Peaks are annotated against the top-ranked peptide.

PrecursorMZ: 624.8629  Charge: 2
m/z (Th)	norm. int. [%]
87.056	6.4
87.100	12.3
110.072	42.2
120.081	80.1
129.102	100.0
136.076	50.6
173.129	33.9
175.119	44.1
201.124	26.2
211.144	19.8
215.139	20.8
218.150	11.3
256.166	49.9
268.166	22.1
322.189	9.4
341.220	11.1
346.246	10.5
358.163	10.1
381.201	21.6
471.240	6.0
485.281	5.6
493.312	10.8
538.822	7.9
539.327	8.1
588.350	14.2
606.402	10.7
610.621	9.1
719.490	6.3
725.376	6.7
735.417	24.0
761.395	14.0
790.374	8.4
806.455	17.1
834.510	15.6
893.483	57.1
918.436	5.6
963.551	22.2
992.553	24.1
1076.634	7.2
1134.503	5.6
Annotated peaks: 218.150 y2 | 346.246 y3 | 493.312 y4 | 606.402 y5 | 719.490 y6 | 834.510 y7 | 963.551 y8 | 1076.634 y9 | 538.822 y9^2+ | 129.102 y1-H2O | 201.124 y2-NH3 | 268.166 b3-H2O | 358.163 IED internal | 120.081 immonium F | 539.327 y9^2+ isotope
Candidate peptides: {"ATIEDILFKAK": "99%"}
Modifications: none
Formula: C58H97N13O17
Matched intensity: 40%
Cleavages seen: 8 of 10
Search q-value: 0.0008
From protein: General transcription factor IIH subunit 2 (Gtf2h2, Q9JIB4)
Measured neutral mass: 1247.711 Da

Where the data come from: Sample origin: Mus musculus. Experimental condition: material: nuclear extract; extract: GFP-trap immunoprecipitate. Proteins were digested with trypsin. The fragmentation method was HCD, and the measurements were made on Q Exactive HF-X.